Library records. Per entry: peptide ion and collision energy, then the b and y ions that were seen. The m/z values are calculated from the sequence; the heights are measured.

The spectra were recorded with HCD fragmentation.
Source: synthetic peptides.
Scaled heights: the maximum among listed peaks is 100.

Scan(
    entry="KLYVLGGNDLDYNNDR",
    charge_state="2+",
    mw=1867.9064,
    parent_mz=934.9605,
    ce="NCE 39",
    masses=[175.119, 242.186, 290.146, 404.189, 405.250, 504.318, 518.232, 617.402, 681.295, 796.322, 909.406, 1024.433, 1138.476, 1195.497, 1252.519, 1365.603, 1464.671, 1627.735],
    heights=[72.7, 15.3, 9.3, 8.0, 16.1, 9.9, 11.4, 3.6, 100.0, 11.4, 41.3, 8.4, 4.5, 12.0, 42.5, 34.2, 11.4, 5.8],
    ion=["y1", "b2", "y2", "y3", "b3", "b4", "y4", "b5", "y5", "y6", "y7", "y8", "y9", "y10", "y11", "y12", "y13", "y14"]
)

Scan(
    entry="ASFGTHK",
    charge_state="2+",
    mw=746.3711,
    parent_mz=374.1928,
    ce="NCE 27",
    masses=[147.113, 159.076, 284.172, 295.158, 306.145, 338.674, 385.219, 442.241, 589.309, 601.273, 676.341],
    heights=[12.9, 37.8, 23.4, 48.6, 0.4, 49.8, 10.0, 93.1, 100.0, 1.5, 49.6],
    ion=["y1", "b2", "y2", "y5(2+)", "b3", "y6(2+)", "y3", "y4", "y5", "b6", "y6"]
)

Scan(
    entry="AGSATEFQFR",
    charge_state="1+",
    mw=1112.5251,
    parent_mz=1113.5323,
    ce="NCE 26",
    masses=[175.119, 322.187, 597.314, 664.294, 792.352, 939.421, 985.474],
    heights=[70.7, 17.2, 100.0, 21.5, 34.0, 26.2, 17.2],
    ion=["y1", "y2", "y4", "b7", "b8", "b9", "y8"]
)

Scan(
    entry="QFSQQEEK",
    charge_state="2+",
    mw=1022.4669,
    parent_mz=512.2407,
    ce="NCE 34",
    masses=[147.113, 276.155, 405.198, 533.257, 661.315, 748.347, 895.416],
    heights=[74.6, 27.9, 11.4, 38.8, 9.1, 100.0, 14.0],
    ion=["y1", "y2", "y3", "y4", "y5", "y6", "y7"]
)

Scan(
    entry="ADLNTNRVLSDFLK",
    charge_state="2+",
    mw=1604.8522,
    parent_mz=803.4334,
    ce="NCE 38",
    masses=[147.113, 187.071, 260.197, 300.155, 393.199, 407.265, 414.198, 442.733, 515.246, 522.292, 600.304, 609.324, 629.289, 710.401, 722.408, 785.390, 821.477, 884.458, 997.543, 1084.575, 1091.621, 1192.668, 1199.601, 1306.711, 1346.670, 1419.795, 1459.754],
    heights=[43.4, 6.2, 23.9, 4.4, 1.7, 10.6, 1.7, 1.1, 1.5, 2.2, 1.9, 4.9, 1.2, 5.9, 3.3, 10.2, 1.4, 8.6, 7.2, 3.3, 2.3, 2.9, 100.0, 3.9, 15.0, 1.6, 4.1],
    ion=["y1", "b2", "y2", "b3", "b7(2+)", "y3", "b4", "b8(2+)", "b5", "y4", "b11(2+)", "y5", "b6", "y12(2+)", "y6", "b7", "y7", "b8", "b9", "b10", "y9", "y10", "b11", "y11", "b12", "y12", "b13"]
)

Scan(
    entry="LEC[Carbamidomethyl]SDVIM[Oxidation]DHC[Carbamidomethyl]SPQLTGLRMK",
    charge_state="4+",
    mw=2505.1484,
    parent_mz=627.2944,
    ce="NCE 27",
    masses=[147.113, 243.134, 353.207, 403.165, 409.749, 522.305, 601.629, 604.360, 634.651, 645.836, 672.994, 702.004, 705.408, 714.366, 755.348, 771.879, 787.355, 798.362, 818.492, 844.839, 845.397, 901.939, 946.550, 951.473, 1008.987, 1052.503],
    heights=[6.3, 46.5, 8.0, 9.5, 2.7, 8.9, 5.4, 22.0, 4.1, 6.7, 5.7, 42.5, 29.7, 10.3, 100.0, 5.0, 5.1, 13.5, 10.9, 6.1, 16.1, 25.6, 3.4, 10.2, 15.5, 7.3],
    ion=["y1", "b2", "y6(2+)", "b3", "y7(2+)", "y9(2+)", "y15(3+)", "y5", "y16(3+)", "y11(2+)", "y17(3+)", "y18(3+)", "y6", "y12(2+)", "y19(3+)", "y13(2+)", "b20(3+)", "y20(3+)", "y7", "b14(2+)", "y14(2+)", "y15(2+)", "y8", "y16(2+)", "y17(2+)", "y18(2+)"]
)

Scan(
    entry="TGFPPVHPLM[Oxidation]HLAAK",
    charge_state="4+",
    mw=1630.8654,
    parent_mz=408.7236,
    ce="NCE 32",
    masses=[147.113, 159.076, 218.150, 289.187, 402.271, 410.566, 442.917, 448.755, 517.284, 539.330, 615.345, 663.871, 686.365, 799.449, 896.502],
    heights=[100.0, 82.3, 64.6, 62.4, 37.1, 16.2, 58.7, 88.5, 71.6, 43.0, 96.3, 37.8, 32.8, 18.1, 87.7],
    ion=["y1", "b2", "y2", "y3", "y4", "y11(3+)", "y12(3+)", "y8(2+)", "y9(2+)", "y5", "y11(2+)", "y12(2+)", "y6", "y7", "y8"]
)

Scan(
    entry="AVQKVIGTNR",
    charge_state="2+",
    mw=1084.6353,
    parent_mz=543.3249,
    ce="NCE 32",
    masses=[171.113, 175.119, 289.162, 299.171, 390.210, 394.243, 427.266, 447.231, 458.272, 507.806, 526.335, 560.315, 639.419, 659.383, 787.478, 915.537],
    heights=[20.5, 8.6, 3.3, 23.0, 4.6, 10.1, 6.2, 52.7, 16.2, 6.9, 24.4, 99.6, 4.3, 100.0, 68.4, 35.1],
    ion=["b2", "y1", "y2", "b3", "y3", "y7(2+)", "b4", "y4", "y8(2+)", "y9(2+)", "b5", "y5", "b6", "y6", "y7", "y8"]
)

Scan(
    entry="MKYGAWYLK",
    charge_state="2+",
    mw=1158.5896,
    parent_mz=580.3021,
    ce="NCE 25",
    masses=[147.113, 260.143, 260.197, 423.206, 423.260, 450.707, 450.734, 480.228, 507.249, 514.782, 551.265, 609.340, 680.377, 737.398, 900.461, 1013.491, 1028.556],
    heights=[10.5, 44.8, 5.1, 16.4, 4.9, 0.6, 0.9, 1.3, 0.3, 32.1, 1.9, 4.3, 3.1, 27.2, 100.0, 5.2, 8.4],
    ion=["y1", "b2", "y2", "b3", "y3", "b7(2+)", "y7(2+)", "b4", "b8(2+)", "y8(2+)", "b5", "y4", "y5", "y6", "y7", "b8", "y8"]
)

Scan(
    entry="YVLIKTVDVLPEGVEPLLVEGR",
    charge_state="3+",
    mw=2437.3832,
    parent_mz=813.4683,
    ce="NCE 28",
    masses=[175.119, 232.140, 263.139, 343.713, 361.183, 376.223, 392.240, 456.761, 460.251, 466.776, 489.307, 516.310, 572.852, 573.336, 617.402, 621.379, 647.854, 685.900, 686.420, 704.396, 714.411, 783.472, 817.518, 912.515, 932.545, 933.535, 1011.583, 1031.614, 1068.605, 1088.633, 1144.698, 1197.647, 1294.700, 1370.793, 1427.814, 1526.883, 1655.925],
    heights=[1.1, 5.5, 10.0, 0.6, 8.4, 8.8, 15.6, 1.8, 11.2, 1.8, 2.9, 4.0, 2.0, 7.3, 1.7, 1.5, 100.0, 0.8, 3.7, 7.6, 3.7, 70.8, 2.4, 29.7, 9.3, 3.8, 6.3, 24.0, 21.5, 1.7, 39.1, 7.4, 32.6, 1.2, 2.2, 1.2, 1.7],
    ion=["y1", "y2", "b2", "y6(2+)", "y3", "b3", "y7(2+)", "y8(2+)", "y4", "b8(2+)", "b4", "b9(2+)", "b10(2+)", "y5", "b5", "b11(2+)", "y12(2+)", "b12(2+)", "y6", "y13(2+)", "b13(2+)", "y7", "b7", "y8", "b8", "b17(2+)", "y9", "b9", "y10", "y20(2+)", "b10", "y11", "y12", "b12", "b13", "b14", "b15"]
)

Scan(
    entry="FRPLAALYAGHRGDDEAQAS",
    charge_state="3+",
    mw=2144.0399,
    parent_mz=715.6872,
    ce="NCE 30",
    masses=[106.050, 177.087, 304.177, 305.146, 328.698, 385.240, 466.771, 585.351, 656.388, 677.381, 763.405, 769.472, 820.918, 885.440, 920.958, 921.442, 932.535, 948.402, 984.987, 1003.572, 1020.506, 1060.594, 1085.461, 1142.482, 1213.519],
    heights=[1.2, 18.6, 9.0, 2.9, 3.1, 6.3, 5.7, 4.4, 24.0, 5.9, 11.7, 29.9, 43.1, 63.3, 96.9, 100.0, 8.0, 1.5, 48.1, 3.3, 1.8, 4.0, 1.3, 3.9, 2.9],
    ion=["y1", "y2", "b2", "y3", "b6(2+)", "b7(2+)", "b8(2+)", "b5", "b6", "b12(2+)", "b14(2+)", "b7", "b15(2+)", "b16(2+)", "b17(2+)", "y18(2+)", "b8", "y9", "b18(2+)", "b9", "b19(2+)", "b10", "y10", "y11", "y12"]
)

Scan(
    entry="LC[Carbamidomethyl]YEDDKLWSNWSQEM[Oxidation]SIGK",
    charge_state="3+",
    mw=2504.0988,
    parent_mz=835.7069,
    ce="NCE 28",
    masses=[147.113, 204.134, 274.122, 317.218, 404.250, 437.185, 551.286, 598.274, 655.790, 680.328, 805.851, 808.387, 895.419, 912.933, 924.377, 970.446, 1034.968, 1037.461, 1081.498, 1116.499, 1195.541, 1196.515, 1282.573, 1424.615, 1468.653],
    heights=[14.3, 31.9, 96.3, 5.2, 7.2, 6.7, 6.6, 5.7, 3.8, 18.1, 4.9, 30.9, 69.2, 11.2, 5.3, 17.8, 30.9, 18.7, 19.2, 100.0, 12.0, 25.4, 30.7, 4.9, 16.0],
    ion=["y1", "y2", "b2", "y3", "y4", "b3", "y5", "y10(2+)", "b10(2+)", "y6", "b12(2+)", "y7", "y8", "y15(2+)", "b7", "y16(2+)", "y17(2+)", "b8", "y9", "y18(2+)", "y10", "y19(2+)", "y11", "b11", "y12"]
)